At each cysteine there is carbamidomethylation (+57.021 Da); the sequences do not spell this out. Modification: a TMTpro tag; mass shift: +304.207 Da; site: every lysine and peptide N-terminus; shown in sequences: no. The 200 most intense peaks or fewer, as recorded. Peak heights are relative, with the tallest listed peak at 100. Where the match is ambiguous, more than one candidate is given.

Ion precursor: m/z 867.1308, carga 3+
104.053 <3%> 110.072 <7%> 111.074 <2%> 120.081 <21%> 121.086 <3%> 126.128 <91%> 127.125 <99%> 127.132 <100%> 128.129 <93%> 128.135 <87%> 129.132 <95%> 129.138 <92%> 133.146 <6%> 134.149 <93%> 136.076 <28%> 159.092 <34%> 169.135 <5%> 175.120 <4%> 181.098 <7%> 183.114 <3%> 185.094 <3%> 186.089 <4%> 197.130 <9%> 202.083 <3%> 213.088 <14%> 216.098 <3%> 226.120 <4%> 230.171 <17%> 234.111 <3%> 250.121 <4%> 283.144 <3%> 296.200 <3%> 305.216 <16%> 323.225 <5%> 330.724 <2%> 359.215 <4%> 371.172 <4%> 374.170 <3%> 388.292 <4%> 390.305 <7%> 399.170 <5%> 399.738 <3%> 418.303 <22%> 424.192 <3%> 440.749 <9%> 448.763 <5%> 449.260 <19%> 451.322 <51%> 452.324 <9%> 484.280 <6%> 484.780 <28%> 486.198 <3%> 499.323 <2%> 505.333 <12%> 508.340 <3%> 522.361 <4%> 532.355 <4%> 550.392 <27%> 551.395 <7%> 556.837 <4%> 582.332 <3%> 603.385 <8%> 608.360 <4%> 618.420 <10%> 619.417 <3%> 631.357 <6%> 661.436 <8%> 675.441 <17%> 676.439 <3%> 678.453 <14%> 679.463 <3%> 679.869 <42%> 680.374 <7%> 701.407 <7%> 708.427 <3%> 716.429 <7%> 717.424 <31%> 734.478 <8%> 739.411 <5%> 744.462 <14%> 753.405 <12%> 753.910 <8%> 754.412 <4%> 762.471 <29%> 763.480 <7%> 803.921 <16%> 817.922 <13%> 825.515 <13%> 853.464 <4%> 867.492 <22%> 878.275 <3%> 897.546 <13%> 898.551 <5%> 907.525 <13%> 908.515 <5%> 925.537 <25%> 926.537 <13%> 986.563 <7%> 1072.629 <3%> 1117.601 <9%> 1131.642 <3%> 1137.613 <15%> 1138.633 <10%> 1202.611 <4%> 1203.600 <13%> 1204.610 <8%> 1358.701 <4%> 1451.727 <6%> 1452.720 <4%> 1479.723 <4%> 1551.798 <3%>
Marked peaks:
451.32 y1
550.39 y2
678.45 y3
825.52 y4
418.30 b1
505.33 b2
618.42 b3
675.44 b4
762.47 b5
925.54 b6
1137.61 b8
661.44 y3-NH3
744.46 b5-H2O
907.53 b6-H2O
390.31 a1
734.48 a5
897.55 a6
185.09 internal PD-CO
202.08 internal SN
213.09 internal PD
399.17 internal PDW
486.20 internal PDWS
120.08 immonium F
136.08 immonium Y
159.09 immonium W
305.22 whole tag
126.13 reporter
127.13 reporter
127.13 reporter
128.13 reporter
128.14 reporter
129.13 reporter
129.14 reporter
133.15 reporter
134.15 reporter
121.09 immonium F 13C
452.32 y1 13C
551.40 y2 13C
676.44 b4 13C
763.48 b5 13C
898.55 a6 13C
926.54 b6 13C
ID: LSLGSYPDWSSNYFQVK
Chance of being right: 99%
Modifications: only the fixed ones | Formula: C109[13C]14H181N23[15N]4O34 | Theoretical neutral mass: 2598.3615 Da | Mass error: +3.5 ppm | Cleavages seen: 11 of 16 | Protein match: FAD synthase (Flad1, Q8R123) | Residues: 213-229

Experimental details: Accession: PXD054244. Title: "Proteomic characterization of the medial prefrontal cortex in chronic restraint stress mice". The sample was taken from Mus musculus. Sample conditions: material: medial prefrontal cortex. The proteins had been digested by trypsin. Mass spectrometer: Orbitrap Fusion Lumos.